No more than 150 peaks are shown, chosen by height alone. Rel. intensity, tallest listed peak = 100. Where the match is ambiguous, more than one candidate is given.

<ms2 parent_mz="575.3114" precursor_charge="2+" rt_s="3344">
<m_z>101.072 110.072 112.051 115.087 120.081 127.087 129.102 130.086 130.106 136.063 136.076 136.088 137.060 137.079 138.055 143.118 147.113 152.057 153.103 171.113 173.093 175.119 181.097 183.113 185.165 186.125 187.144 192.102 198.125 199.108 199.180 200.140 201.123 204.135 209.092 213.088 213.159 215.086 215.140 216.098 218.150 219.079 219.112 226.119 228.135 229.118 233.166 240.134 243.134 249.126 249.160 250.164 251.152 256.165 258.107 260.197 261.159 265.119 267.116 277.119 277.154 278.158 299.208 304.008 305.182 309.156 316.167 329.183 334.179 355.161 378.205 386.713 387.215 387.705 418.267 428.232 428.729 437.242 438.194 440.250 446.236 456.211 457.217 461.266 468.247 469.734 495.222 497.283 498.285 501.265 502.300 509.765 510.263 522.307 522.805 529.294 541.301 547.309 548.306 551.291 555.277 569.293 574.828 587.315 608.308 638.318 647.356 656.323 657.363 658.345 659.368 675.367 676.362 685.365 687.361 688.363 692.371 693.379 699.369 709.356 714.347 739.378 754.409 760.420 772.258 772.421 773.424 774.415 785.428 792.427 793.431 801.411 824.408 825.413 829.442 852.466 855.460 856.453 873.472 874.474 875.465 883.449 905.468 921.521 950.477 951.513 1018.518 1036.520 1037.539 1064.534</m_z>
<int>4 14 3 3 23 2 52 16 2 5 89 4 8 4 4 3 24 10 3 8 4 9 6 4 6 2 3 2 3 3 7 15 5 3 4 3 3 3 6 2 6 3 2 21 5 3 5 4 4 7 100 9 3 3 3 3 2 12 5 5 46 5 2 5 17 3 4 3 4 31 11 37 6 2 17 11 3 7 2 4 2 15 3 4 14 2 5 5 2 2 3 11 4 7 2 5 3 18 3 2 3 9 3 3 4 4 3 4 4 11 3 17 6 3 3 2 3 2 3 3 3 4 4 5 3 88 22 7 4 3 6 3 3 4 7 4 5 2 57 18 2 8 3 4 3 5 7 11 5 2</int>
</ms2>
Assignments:
* 147.113 = y_1
* 218.150 = y_2
* 305.182 = y_3
* 418.267 = y_4
* 547.309 = y_5
* 675.367 = y_6
* 772.421 = y_7
* 386.713 = y_7²⁺
* 873.472 = y_8
* 437.242 = y_8²⁺
* 1036.520 = y_9
* 277.154 = b_2
* 378.205 = b_3
* 129.102 = y_1-H2O
* 130.086 = y_1-NH3
* 200.140 = y_2-H2O
* 201.123 = y_2-NH3
* 529.294 = y_5-H2O
* 657.363 = y_6-H2O
* 658.345 = y_6-NH3
* 329.183 = y_6-H2O²⁺
* 754.409 = y_7-H2O
* 855.460 = y_8-H2O
* 428.232 = y_8-H2O²⁺
* 1018.518 = y_9-H2O
* 509.765 = y_9-H2O²⁺
* 714.347 = b_6-H2O
* 249.160 = a_2
* 171.113 = int TP-CO
* 181.097 = int TP-H2O
* 198.125 = int PQ-CO
* 199.108 = int TP
* 215.140 = int EI-CO
* 226.119 = int PQ
* 243.134 = int EI
* 258.107 = int QE
* 265.119 = int YT
* 355.161 = int PQE
* 456.211 = int TPQE
* 468.247 = int PQEI
* 555.277 = int PQEIS
* 101.072 = immonium Q
* 136.076 = immonium Y
* 130.106 = y_1-H2O+i
* 137.079 = immonium Y+i
* 250.164 = a_2+i
* 278.158 = b_2+i
* 387.215 = y_7²⁺+i
* 457.217 = int TPQE+i
* 510.263 = y_9-H2O²⁺+i
* 773.424 = y_7+i
* 874.474 = y_8+i
Proposed sequence: IYTPQEISAK
Match confidence: 99%
Modified residues: none
Chemical formula: C52H84N12O17
Calculated mass: 1148.6077 Da
Explained intensity: 69%
Bonds covered: 9 of 9
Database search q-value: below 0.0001
Protein's organism: Helicobacter cinaedi
Observed mass: 1148.608 Da
Order taken from the database: none

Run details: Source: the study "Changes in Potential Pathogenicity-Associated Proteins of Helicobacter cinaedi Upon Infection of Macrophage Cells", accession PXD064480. Sample origin: Helicobacter cinaedi CCUG 18818 = ATCC BAA-847. Protease used: trypsin. Source instrument: Q Exactive HF.